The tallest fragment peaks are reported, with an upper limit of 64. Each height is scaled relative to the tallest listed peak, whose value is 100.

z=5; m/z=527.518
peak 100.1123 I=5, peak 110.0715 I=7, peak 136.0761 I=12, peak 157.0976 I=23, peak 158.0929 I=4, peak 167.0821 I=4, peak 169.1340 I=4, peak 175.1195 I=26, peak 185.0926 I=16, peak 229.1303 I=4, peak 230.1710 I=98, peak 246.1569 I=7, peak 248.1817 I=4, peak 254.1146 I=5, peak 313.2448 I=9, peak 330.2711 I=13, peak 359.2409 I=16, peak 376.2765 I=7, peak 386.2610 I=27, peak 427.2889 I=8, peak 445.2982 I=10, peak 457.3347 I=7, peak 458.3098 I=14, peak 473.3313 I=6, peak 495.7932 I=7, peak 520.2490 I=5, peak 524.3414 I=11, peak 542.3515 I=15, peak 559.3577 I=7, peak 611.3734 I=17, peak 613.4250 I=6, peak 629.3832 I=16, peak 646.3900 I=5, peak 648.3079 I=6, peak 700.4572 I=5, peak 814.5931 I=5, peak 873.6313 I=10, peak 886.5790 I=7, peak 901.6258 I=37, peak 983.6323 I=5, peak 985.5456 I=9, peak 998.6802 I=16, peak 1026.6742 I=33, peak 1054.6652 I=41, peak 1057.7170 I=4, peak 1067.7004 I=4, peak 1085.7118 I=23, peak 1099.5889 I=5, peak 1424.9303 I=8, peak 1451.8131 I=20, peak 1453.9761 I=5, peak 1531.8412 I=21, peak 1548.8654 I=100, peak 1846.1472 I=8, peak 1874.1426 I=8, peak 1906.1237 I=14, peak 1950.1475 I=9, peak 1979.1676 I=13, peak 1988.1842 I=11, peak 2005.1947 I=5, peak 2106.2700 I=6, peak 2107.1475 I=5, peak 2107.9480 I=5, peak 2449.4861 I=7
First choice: SPSK(tmt)VK(tmt)PPVRNPQNSTVLAR
Estimated confidence: very high
Bonds covered: 14 of 19
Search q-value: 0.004
Protein: Treacle protein (TCOF1, Q13428)
Location: 823-842
Taxon: Homo sapiens
Residues the ladder does not order: S1-P2, S3-K4, P8-R10, P12-Q13
Fragment assignments: 1548.8654 = y14, 230.1710 = whole tag, 901.6258 = internal SK(tmt)VK(tmt), 175.1195 = y1, 157.0976 = a2, 1085.7118 = b6, 1531.8412 = y14-NH3, 1451.8131 = y13, 611.3734 = b4-H2O, 998.6802 = internal PSK(tmt)VK(tmt), 359.2409 = y3, 185.0926 = b2, 629.3832 = b4, 542.3515 = internal PSK(tmt), 458.3098 = y4, 1906.1237 = y15, 1988.1842 = b14, 524.3414 = internal PSK(tmt)-H2O, 445.2982 = internal SK(tmt), 985.5456 = y9, 427.2889 = internal SK(tmt)-H2O, 1846.1472 = a13, 1874.1426 = b13, 559.3577 = y5, 457.3347 = internal K(tmt)V, 2449.4861 = y18, 246.1569 = y2, 646.3900 = y6, 2005.1947 = y16, 814.5931 = internal K(tmt)VK(tmt), 1099.5889 = y10, 254.1146 = b3-H2O, 167.0821 = b2-H2O, 158.0929 = y1-NH3, 1067.7004 = b6-H2O, 229.1303 = y2-NH3, 1057.7170 = a6

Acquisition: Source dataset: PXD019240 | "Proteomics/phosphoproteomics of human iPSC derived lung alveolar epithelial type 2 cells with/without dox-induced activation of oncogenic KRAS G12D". Origin (species): Homo sapiens. Experimental condition: strain: iPSC line with NKX2-1 GFP and SFTPC tdTomato reporters; material: iPSC-derived alveolar epithelial type 2 cells; genotype: doxycycline-inducible KRAS G12D in AAVS1; extract: whole proteome; tmt mix: doxycycline vs vehicle. Peptides were generated by digestion with trypsin. Run on Q Exactive HF-X. These are deconvoluted peaks, so an ion of higher charge, the precursor included, can appear at its 1+ m/z.